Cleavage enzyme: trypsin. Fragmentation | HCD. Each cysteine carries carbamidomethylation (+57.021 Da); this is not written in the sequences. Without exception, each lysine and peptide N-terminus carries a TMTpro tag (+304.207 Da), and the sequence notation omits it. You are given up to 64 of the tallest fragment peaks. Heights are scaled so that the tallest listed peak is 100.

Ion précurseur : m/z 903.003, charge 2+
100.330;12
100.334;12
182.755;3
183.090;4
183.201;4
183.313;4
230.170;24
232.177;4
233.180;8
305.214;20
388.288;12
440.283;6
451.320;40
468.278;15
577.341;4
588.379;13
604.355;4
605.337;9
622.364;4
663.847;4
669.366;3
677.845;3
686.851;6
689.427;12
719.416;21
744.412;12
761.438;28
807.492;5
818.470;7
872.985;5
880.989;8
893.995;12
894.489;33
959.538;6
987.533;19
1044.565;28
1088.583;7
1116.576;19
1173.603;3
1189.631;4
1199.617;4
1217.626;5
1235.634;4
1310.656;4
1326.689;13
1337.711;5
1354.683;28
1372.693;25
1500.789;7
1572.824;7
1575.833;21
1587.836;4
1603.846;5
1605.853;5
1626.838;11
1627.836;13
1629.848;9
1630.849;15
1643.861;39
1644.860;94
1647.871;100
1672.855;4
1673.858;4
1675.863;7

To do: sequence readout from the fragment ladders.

The precursor at m/z 903.003 with charge 2+ has a neutral mass of 1803.991 Da.

The y series goes from the C-terminus, and its starting value is water plus a proton (19.018):
y1 451.320: +432.302 = K(+304.21)
y2 588.379: +137.059 = H
y3 689.427: +101.048 = T
y4 818.470: +129.043 = E
y6 1044.565: +226.095 = maybe E + P; order not shown
Step from the final y ion to the whole peptide (MH+): 760.43 = a stretch of undetermined residues

b series read N-terminus first; origin at a proton (1.007):
b1 468.278: +467.271 = Y with the terminal +304.21
b2 605.337: +137.059 = H
b3 761.438: +156.101 = R
b5 987.533: +226.095 = maybe E + P; order not shown
b6 1116.576: +129.043 = E
b7 1217.626: +101.050 = T
b8 1354.683: +137.057 = H
What is left from the last b ion to MH+ less water: 432.31 = K(+304.21)

That gives YHR{226.095}ETHK; these steps do not settle the rest.

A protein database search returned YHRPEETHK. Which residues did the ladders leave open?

The gap of 226.095 is PE, calculated 226.095.
Its calculated mass is 1803.988 Da, and the precursor gives 1803.991.

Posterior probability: 99%
Labelled peaks: 305.214 [intact tag], 440.283 [a1], 451.320 [y1], 468.278 [b1], 577.341 [a2], 588.379 [y2], 605.337 [b2], 669.366 [y8 2+], 677.845 [b8 2+], 689.427 [y3], 744.412 [b3-NH3], 761.438 [b3], 818.470 [y4], 893.995 [parent-H2O 2+], 894.489 [parent-NH3 2+], 959.538 [a5], 987.533 [b5], 1044.565 [y6], 1088.583 [a6], 1116.576 [b6], 1189.631 [a7], 1199.617 [b7-H2O], 1217.626 [b7], 1326.689 [a8], 1354.683 [b8]